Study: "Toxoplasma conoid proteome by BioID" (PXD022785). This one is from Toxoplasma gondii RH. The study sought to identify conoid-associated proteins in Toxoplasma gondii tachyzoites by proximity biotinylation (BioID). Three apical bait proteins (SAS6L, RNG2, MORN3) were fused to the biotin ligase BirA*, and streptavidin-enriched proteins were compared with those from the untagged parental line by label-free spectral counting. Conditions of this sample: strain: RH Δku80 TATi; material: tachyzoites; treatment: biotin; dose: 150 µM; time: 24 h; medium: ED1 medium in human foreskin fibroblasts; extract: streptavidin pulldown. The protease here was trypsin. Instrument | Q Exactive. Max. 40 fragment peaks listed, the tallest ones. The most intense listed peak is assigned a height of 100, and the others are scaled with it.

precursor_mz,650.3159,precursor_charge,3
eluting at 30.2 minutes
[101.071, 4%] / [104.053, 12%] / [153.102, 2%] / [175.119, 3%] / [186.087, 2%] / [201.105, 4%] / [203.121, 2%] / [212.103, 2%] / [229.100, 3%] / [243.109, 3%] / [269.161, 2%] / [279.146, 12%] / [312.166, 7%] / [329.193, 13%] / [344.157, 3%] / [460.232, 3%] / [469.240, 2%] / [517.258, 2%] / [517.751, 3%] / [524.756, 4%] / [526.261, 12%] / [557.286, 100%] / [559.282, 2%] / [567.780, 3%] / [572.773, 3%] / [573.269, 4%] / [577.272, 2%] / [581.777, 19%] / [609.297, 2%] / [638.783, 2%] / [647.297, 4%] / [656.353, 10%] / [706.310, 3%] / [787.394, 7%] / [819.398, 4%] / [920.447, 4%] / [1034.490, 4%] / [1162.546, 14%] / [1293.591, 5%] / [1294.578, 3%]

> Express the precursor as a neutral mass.
1947.926 Da, calculated as (m/z − 1.00728) × 3.

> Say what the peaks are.
175.12 y1 | 329.19 y3 | 460.23 y4 | 557.29 y5 | 279.15 y5²⁺ | 656.35 y6 | 787.39 y7 | 212.10 b2 | 577.27 b5 | 706.31 b6 | 819.40 b7 | 920.45 b8 | 1034.49 b10 | 517.75 b10²⁺ | 1162.55 b11 | 581.78 b11²⁺ | 1293.59 b12 | 647.30 b12²⁺ | 312.17 y3-NH3 | 572.77 b11-H2O²⁺ | 573.27 b11-NH3²⁺ | 638.78 b12-NH3²⁺ | 186.09 internal-GQ | 201.11 internal-PM-CO | 229.10 internal-PM | 243.11 internal-GGQ | 344.16 internal-TGGQ | 101.07 imm. Q | 104.05 imm. M

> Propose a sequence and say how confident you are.
1. NPEVHELTGGQMVPMPGR: firm, 99%

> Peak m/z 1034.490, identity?
At m/z 1034.490 the ion is b10, which denotes the first 10 residues (NPEVHELTGG), charge 1+.